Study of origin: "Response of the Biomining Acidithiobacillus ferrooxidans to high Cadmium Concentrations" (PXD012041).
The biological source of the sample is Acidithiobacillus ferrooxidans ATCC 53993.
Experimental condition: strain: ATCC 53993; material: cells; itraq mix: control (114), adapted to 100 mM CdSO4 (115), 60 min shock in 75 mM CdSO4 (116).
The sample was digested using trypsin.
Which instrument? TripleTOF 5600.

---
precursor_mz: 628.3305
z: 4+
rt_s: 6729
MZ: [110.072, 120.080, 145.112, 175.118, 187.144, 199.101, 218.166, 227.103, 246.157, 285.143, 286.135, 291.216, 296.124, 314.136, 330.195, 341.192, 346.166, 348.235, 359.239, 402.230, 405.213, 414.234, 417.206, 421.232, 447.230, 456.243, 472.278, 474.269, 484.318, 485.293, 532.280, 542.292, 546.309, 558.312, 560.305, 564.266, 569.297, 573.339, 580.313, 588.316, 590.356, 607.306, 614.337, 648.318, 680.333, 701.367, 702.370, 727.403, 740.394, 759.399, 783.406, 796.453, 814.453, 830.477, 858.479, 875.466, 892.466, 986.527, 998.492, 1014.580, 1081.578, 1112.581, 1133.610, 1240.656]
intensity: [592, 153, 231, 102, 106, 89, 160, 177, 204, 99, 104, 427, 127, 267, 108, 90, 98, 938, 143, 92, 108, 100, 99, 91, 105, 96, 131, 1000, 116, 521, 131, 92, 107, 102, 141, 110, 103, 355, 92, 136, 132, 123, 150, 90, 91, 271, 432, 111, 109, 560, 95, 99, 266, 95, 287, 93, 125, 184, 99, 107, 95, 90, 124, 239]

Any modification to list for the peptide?
Reportable modification: yes; an iTRAQ 4-plex tag on the N-terminus and an iTRAQ 4-plex tag on K20.

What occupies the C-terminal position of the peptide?
Lysine [K].

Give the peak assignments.
474.269 is b3, 348.235 is y2, 110.072 is imm H, 759.399 is b6, 485.293 is y3, 702.370 is b5, 291.216 is y1, 573.339 is b4, 858.479 is b7, 701.367 is y5, 314.136 is PES internal, 814.453 is y6, 1240.656 is y10, 246.157 is b1, 986.527 is b8, 227.103 is PE internal, 218.166 is a1, 120.080 is imm F, 614.337 is y4, 359.239 is b2, 296.124 is PES-H2O internal, 1133.610 is b9, 1014.580 is y8, 414.234 is y10^3+, 796.453 is y6-H2O, 830.477 is a7

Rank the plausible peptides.
(+144.10)-TLDVEGVQFHPESILSEHGK(+144.10)
Confidence: secure, 99%

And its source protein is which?
Aminodeoxychorismate/anthranilate synthase component II (DN052_12430, A0A2W1KEX1), residues 159 to 178.